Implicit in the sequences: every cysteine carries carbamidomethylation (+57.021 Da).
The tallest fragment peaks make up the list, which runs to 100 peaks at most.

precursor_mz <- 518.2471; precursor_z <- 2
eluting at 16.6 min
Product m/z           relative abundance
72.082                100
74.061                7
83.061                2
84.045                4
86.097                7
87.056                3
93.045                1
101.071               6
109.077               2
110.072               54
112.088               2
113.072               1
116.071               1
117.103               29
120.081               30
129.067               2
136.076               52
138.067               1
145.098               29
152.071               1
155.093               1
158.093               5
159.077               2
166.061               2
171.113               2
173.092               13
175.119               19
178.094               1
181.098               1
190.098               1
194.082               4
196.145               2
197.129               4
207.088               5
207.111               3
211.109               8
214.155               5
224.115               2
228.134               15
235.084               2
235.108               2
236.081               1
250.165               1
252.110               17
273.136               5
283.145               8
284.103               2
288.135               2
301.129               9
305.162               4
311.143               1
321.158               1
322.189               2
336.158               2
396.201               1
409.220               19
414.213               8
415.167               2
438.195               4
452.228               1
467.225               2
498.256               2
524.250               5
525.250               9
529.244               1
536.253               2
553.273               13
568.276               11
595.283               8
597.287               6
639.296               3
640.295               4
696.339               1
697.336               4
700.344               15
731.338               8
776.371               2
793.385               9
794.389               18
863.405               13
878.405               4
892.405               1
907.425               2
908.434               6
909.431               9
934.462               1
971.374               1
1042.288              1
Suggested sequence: TAYFTNYR (almost certain, 99%)
Molecular formula: C48H66N12O14
Theoretical neutral mass: 1034.4821 Da
Mass error: -2.4 ppm
Intensity explained: 30%
Observed mass: 1034.480 Da
Stretches of unproven order: T1-A2, N6-Y7
Marked peaks:
mz,ion
74.06,a1
87.06,immonium N
112.09,immonium R-NH3
120.08,immonium F
136.08,immonium Y
145.10,a2
158.09,y1-NH3
173.09,b2
175.12,y1
321.16,y2-NH3
336.16,b3
452.23,y3
536.25,y4-NH3
553.27,y4
700.34,y5
863.41,y6

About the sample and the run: Proteins were cut into peptides with trypsin. Note that the data were acquired on Q Exactive HF with HCD fragmentation.